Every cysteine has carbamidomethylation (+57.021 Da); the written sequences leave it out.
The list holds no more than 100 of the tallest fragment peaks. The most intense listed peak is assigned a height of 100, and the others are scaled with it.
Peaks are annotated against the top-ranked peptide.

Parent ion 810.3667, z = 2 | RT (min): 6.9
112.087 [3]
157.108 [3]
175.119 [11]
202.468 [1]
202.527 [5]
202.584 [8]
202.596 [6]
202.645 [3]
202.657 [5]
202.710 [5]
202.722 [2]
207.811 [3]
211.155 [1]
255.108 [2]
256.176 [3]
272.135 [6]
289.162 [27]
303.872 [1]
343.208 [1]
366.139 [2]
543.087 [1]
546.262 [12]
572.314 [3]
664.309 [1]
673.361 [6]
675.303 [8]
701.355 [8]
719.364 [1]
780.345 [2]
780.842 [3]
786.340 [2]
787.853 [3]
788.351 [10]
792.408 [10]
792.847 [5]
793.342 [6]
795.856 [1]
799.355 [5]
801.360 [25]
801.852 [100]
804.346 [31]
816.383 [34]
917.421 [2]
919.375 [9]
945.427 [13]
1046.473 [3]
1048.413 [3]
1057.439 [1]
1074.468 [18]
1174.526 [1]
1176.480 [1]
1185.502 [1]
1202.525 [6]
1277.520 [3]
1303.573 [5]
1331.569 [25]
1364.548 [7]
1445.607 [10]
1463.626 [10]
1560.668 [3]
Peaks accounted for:
y_1 +R: 175.119
y_2 +N: 289.162
y_4 +QE: 546.262
y_5 +E: 675.303
y_6 +E: 804.346
y_7 +D: 919.375
y_8 +E: 1048.413
y_9 +Q: 1176.480
y_10 +T: 1277.520
y_11 +S: 1364.548
y_12 +V: 1463.626
b_2 +RV: 256.176
b_3 +S: 343.208
b_5 +TQ: 572.314
b_6 +E: 701.355
b_7 +D: 816.383
b_8 +E: 945.427
b_9 +E: 1074.468
b_10 +Q: 1202.525
b_11 +E: 1331.569
b_12 +N: 1445.607
y_1-H2O: 157.108
y_2-NH3: 272.135
y_6-H2O: 786.340
b_7-NH3: 799.355
b_9-NH3: 1057.439
b_10-NH3: 1185.502
a_6: 673.361
a_9: 1046.473
a_10: 1174.526
a_11: 1303.573
prec-H2O^2: 801.360
prec-NH3^2: 801.852
Imm-R-NH3: 112.087
Call: RVSTQEDEEQENR - 99%
Modifications: none
Error: +0.3 ppm
Matched intensity: 81%
Order not shown by the fragments: none

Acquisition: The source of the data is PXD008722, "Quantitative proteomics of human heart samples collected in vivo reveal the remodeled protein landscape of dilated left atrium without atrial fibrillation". The sample is from Homo sapiens. Cleavage enzyme: trypsin. Precursors were fragmented using HCD; instrument: Q Exactive.